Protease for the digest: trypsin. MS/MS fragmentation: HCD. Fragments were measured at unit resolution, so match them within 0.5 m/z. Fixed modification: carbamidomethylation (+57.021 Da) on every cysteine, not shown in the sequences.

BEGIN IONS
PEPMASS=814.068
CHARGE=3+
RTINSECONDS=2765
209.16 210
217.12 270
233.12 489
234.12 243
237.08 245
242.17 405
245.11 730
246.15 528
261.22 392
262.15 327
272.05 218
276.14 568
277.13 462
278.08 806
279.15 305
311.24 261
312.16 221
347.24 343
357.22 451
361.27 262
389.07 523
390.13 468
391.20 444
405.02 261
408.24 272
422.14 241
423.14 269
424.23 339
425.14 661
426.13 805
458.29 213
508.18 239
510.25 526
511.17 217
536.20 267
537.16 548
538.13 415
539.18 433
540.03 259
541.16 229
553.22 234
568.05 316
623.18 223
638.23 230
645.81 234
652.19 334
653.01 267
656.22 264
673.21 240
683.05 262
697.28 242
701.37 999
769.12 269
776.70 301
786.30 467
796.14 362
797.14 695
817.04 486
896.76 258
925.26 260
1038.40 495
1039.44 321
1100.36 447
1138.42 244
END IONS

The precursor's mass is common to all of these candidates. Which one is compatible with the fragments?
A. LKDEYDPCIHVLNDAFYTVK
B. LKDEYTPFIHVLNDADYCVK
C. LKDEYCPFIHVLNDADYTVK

Best fit: C

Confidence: 99%
Fragment assignments: 246.15 y2; 347.24 y3; 510.25 y4; 925.26 y8; 1038.40 y9; 896.76 y15(2+); 1100.36 y18(2+); 242.17 b2; 357.22 b3; 652.19 b10(2+); 638.23 y11(2+) or b16-18(3+); 511.17 y4 isotope; 1039.44 y9 isotope